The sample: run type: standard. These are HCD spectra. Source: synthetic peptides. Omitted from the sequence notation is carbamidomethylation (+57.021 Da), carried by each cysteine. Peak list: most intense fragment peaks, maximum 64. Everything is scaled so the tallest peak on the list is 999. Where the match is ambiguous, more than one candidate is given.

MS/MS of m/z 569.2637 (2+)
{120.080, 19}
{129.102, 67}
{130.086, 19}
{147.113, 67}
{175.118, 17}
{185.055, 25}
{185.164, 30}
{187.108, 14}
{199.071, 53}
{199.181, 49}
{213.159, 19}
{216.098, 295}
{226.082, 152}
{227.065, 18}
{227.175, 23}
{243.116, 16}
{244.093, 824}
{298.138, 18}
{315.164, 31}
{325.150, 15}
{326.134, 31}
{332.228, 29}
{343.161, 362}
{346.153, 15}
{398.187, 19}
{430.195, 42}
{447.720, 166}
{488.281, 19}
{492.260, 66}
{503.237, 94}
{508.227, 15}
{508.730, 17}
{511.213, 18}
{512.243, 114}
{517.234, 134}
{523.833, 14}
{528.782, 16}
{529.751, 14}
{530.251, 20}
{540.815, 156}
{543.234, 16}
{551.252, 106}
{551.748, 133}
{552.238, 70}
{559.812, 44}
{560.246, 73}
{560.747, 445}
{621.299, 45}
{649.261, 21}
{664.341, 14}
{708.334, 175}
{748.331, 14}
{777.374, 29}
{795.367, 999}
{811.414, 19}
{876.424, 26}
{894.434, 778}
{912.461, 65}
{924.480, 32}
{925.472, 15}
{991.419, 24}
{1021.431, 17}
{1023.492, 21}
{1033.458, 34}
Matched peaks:
mz,ion
147.113,y1
332.228,y3
492.260,y4
621.299,y5
708.334,y6
795.367,y7
398.187,y7 2+
894.434,y8
447.720,y8 2+
512.243,y9 2+
244.093,b2
343.161,b3
430.195,b4
991.419,b9
129.102,y1-H2O
130.086,y1-NH3
876.424,y8-H2O
503.237,y9-H2O 2+
226.082,b2-H2O
227.065,b2-NH3
325.150,b3-H2O
326.134,b3-NH3
216.098,a2
315.164,a3
560.747,parent-NH3 2+
187.108,internal VS
346.153,internal CGK
Likeliest peptide: NEVSSECGKK (99%)
Calculated monoisotopic mass: 1136.5132 Da
Precursor mass error: -0.3 ppm
Bond coverage: 8 of 9
Residues whose order the peaks leave open: G8-K9